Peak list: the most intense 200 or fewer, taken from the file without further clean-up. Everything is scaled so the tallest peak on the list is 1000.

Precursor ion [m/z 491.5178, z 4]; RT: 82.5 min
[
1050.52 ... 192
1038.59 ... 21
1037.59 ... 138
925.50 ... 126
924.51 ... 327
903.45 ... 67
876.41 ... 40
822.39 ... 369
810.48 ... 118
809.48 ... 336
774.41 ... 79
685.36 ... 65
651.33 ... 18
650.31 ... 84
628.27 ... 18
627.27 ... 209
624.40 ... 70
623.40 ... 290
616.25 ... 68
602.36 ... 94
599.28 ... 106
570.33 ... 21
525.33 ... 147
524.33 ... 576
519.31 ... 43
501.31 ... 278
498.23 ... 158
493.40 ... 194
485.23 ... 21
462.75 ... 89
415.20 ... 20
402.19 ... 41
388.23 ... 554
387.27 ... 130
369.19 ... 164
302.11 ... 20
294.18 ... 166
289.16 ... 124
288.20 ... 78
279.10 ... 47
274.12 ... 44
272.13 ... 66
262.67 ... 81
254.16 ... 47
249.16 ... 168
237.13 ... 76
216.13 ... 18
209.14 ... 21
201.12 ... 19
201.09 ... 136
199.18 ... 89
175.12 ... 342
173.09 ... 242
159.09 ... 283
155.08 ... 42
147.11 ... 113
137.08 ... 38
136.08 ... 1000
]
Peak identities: 136.08 is Imm-Y, 137.08 is Imm-Y iso1, 159.09 is Imm-W, 175.12 is y1, 209.14 is internal VH-CO, 216.13 is b2, 237.13 is internal VH, 254.16 is y4-NH3++, 262.67 is y4++, 274.12 is internal DW-CO, 288.20 is y2, 302.11 is internal DW, 387.27 is y3, 402.19 is b4, 415.20 is internal LDW, 462.75 is y7++, 485.23 is b5-H2O, 524.33 is y4, 525.33 is y4 iso1, 623.40 is y5, 624.40 is y5 iso1, 650.31 is b6, 809.48 is y6, 810.48 is y6 iso1, 924.51 is y7, 1037.59 is y8, 1038.59 is y8 iso1
Putative IDs: {"SKADTFYLLDWVHVLR": "99%"}
Modifications: none; Monoisotopic mass: 1962.0363 Da; Precursor mass error: +2.9 ppm; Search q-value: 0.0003; Order taken from the database: S1-K2, A3-D4, T5-F6, Y7-L8

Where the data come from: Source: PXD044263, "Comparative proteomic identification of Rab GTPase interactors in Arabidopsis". Origin (species): Arabidopsis thaliana. Enzyme used for proteolysis: trypsin. For these measurements the instrument was Q Exactive.